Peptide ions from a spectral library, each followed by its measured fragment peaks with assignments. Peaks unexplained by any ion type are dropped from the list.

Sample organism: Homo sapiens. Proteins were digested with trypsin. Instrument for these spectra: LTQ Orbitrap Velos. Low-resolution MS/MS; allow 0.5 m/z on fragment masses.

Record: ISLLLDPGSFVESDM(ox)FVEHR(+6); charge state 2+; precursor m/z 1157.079
    '409.26' '33' = b4-H2O
    '427.28' '47' = b4
    '447.17' '58' = y3
    '637.30' '46' = b6-H2O
    '655.30' '147' = b6
    '656.34' '51' = b6+i
    '693.29' '33' = y5
    '829.95' '1000' = y14(2+)
    '840.33' '125' = y6
    '878.46' '36' = b9-H2O
    '943.73' '31' = y16(2+)
    '955.27' '99' = y7
    '956.33' '35' = y7+i
    '1042.35' '142' = y8
    '1057.06' '78' = y18(2+)
    '1171.37' '58' = y9
    '1270.40' '73' = y10
    '1417.44' '80' = y11
    '1418.52' '41' = y11+i
    '1473.46' '50' = b14
    '1504.56' '42' = y12
    '1561.47' '45' = y13
    '1562.56' '31' = y13+i
    '1640.61' '66' = y14-H2O
    '1658.54' '994' = y14
    '1659.54' '706' = y14+i
    '1773.59' '123' = y15
    '1774.56' '118' = y15+i
Chance of being right: 99%